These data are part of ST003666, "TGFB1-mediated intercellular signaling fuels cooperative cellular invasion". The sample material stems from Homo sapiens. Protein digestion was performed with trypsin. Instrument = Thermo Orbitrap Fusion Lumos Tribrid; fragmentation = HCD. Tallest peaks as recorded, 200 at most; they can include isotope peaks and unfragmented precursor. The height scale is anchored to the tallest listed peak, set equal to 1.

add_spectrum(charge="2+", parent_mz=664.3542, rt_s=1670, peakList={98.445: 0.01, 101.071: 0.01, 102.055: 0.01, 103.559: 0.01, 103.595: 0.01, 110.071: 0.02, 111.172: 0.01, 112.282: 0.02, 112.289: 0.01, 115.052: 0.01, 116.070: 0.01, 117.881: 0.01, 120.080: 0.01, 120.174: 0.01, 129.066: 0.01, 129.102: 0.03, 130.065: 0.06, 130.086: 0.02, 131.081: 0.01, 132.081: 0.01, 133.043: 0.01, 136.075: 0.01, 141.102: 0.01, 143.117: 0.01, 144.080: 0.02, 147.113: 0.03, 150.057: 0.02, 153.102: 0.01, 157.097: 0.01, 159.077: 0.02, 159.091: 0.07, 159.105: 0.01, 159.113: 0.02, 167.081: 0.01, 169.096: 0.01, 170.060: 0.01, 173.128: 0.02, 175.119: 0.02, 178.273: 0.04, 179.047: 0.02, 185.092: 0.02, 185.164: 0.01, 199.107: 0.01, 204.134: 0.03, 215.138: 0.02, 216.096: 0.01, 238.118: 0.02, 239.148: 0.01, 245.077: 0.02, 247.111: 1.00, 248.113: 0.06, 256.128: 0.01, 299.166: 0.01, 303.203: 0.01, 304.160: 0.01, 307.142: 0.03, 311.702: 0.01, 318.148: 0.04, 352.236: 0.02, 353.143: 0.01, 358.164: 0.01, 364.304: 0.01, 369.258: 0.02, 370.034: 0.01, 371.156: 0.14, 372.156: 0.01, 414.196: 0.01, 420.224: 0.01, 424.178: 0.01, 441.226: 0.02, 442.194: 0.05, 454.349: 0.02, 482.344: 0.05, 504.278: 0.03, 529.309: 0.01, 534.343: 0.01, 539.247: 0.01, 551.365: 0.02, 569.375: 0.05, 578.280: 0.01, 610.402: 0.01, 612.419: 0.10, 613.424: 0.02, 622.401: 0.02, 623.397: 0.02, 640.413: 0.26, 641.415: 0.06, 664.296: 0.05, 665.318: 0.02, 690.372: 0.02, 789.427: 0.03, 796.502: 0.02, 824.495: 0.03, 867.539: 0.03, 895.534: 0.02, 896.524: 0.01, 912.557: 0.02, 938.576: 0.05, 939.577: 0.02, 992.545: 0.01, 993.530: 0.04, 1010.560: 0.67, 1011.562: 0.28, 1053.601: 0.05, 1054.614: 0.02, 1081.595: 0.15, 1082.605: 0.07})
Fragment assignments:
150.057  y1 +M
247.111  y2 +P
318.148  y3 +A
369.258  b3 +RVI
482.344  b4 +I
569.375  b5 +S
640.413  b6 +A
824.495  b8 +PS
895.534  b9 +A
1010.560  b10 +D
1081.595  b11 +A
239.148  b2-NH3
352.236  b3-NH3
551.365  b5-H2O
622.401  b6-H2O
311.702  b6-H2O++
992.545  b10-H2O
993.530  b10-NH3
454.349  a4
612.419  a6
796.502  a8
867.539  a9
1053.601  a11
131.081  internal-SA-CO
141.102  internal-AP-CO
157.097  internal-PS-CO
159.077  internal-SA
167.081  internal-PS-H2O
169.096  internal-AP
185.092  internal-PS
238.118  internal-SAP-H2O
256.128  internal-SAP
371.156  internal-PSAD
442.194  internal-PSADA
539.247  internal-PSADAP
248.113  y2 isotope
372.156  internal-PSAD isotope
613.424  a6 isotope
641.415  b6 isotope
1011.562  b10 isotope
1082.605  b11 isotope
Proposed peptide: RVIISAPSADAPM
Assignment confidence: confident
Competing matches: nothing close
Formula: C57H98N16O18S
Calculated monoisotopic mass: 1326.6966 Da
Error: -2.1 ppm
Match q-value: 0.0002
Species: Homo sapiens
Precursor neutral mass: 1326.694 Da
Residues the ladder does not order: R1-I3, P7-S8